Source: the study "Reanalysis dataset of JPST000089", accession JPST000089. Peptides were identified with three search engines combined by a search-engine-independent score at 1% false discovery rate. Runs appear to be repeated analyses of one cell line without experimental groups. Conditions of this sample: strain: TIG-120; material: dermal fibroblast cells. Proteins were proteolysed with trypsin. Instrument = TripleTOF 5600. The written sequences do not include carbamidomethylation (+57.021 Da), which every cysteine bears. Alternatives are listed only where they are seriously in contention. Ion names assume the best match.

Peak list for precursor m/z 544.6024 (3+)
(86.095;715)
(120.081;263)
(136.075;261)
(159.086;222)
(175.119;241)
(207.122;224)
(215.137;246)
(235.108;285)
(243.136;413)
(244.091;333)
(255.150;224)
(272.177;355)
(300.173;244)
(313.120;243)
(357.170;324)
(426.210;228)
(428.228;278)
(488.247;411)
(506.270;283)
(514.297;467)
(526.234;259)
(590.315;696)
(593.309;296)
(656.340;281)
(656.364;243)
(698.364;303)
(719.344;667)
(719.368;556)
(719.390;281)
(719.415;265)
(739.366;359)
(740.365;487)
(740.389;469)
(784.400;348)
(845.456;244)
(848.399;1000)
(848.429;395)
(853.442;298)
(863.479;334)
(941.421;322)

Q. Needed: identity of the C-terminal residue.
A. K = lysine.

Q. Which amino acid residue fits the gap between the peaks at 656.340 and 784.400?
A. The spacing comes out at 128.060. That corresponds to glutamine (Q), residue mass 128.059.

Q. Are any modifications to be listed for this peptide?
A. No, there is none to report.

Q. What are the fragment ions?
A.
m/z 86.095: L/I immonium
m/z 272.177: a2
m/z 300.173: b2
m/z 428.228: b3
m/z 526.234: b4-NH3
m/z 590.315: y5
m/z 656.340: b5
m/z 784.400: b6
m/z 848.399: y7

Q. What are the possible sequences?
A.
#1 WLQDLQEENESLK (secure)

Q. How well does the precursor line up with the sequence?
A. m/z (calc) = 544.6019; error = +0.9 ppm.

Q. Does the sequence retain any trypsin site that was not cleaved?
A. There are none.